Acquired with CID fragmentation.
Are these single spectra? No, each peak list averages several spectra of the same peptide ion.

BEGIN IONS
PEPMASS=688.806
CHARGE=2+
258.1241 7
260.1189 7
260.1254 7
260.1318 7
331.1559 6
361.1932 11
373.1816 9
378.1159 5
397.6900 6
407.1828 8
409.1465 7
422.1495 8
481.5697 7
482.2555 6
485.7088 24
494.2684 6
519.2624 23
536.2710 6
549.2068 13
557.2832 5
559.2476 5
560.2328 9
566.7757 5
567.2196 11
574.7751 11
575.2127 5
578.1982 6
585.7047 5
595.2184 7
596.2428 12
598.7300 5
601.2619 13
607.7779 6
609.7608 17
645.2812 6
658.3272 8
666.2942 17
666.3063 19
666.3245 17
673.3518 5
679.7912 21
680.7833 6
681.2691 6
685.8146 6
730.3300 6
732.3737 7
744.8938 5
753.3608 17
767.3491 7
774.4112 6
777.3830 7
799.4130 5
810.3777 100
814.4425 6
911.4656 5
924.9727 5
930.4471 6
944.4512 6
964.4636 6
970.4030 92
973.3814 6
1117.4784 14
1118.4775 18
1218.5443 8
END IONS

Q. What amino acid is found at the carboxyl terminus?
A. Arginine (R).

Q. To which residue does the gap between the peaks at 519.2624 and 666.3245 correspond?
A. The peaks are 147.0621 apart, matching phenylalanine (F) with residue mass 147.0684.

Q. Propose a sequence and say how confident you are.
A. SATFC[Carbamidomethyl]GSFTGWR (0.99)

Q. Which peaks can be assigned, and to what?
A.
361.1932,y(2)+
519.2624,y(4)+
666.3245,y(5)+
753.3608,y(6)+
810.3777,y(7)+
970.4030,y(8)+
485.7088,y(8)++
1117.4784,y(9)+
559.2476,y(9)++
1218.5443,y(10)+
609.7608,y(10)++
645.2812,y(11)++
260.1254,b(3)+
407.1828,b(4)+
567.2196,b(5)+
601.2619,y(10)-NH3++
549.2068,b(5)-H2O+
679.7912,precursor-H2O++
409.1465,int. TFC[Carbamidomethyl]
1118.4775,y(9)+ isotope

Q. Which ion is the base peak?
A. The peak at m/z 810.3777 comes from y(7)+, that is, the last 7 residues (GSFTGWR), charge 1+.

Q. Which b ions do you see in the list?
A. b3, b4 and b5.

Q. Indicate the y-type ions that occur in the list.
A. y2, y4, y5, y6, y7, y8, y9, y10 and y11.

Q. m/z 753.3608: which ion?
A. m/z 753.3608 is y(6)+: the last 6 residues (SFTGWR), charge 1+.